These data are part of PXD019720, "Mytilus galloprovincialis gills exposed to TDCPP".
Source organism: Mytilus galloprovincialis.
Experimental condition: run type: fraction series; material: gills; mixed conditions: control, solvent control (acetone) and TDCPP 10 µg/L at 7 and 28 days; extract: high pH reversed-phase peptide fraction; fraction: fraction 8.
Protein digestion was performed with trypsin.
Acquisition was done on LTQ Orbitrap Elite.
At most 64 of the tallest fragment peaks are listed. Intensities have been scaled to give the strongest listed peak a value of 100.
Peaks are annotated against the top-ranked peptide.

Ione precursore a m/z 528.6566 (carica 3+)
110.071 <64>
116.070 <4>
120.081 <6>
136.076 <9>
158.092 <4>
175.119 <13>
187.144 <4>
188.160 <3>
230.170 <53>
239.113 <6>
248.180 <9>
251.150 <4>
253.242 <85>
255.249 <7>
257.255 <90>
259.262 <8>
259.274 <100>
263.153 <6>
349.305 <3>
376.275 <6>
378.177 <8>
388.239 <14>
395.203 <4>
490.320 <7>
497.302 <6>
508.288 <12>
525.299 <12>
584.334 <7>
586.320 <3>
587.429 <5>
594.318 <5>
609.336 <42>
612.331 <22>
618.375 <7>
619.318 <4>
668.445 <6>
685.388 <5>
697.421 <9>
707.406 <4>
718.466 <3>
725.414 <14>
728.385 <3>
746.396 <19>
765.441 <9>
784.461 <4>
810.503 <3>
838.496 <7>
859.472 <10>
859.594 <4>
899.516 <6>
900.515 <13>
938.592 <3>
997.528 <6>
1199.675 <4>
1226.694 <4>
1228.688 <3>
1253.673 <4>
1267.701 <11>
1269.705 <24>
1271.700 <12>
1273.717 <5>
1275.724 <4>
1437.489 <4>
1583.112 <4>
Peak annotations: imm F (120.081); cleaved tag (230.170); y1 (376.275); y2 (490.320); b1 (587.429); y3 (618.375); b2 (718.466); y4 (765.441); y6 (997.528)
Possible peptides:
* [TMT6plex]-K[TMT6plex]MTFQNK[TMT6plex] (90%)
Calculated monoisotopic mass: 1582.9474 Da
Mass error: +0.4 ppm
Matched intensity: 12%
Bond coverage: 6 of 6
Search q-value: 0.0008
Taxon: Mytilus galloprovincialis
Neutral mass: 1582.948 Da
Order taken from the database: none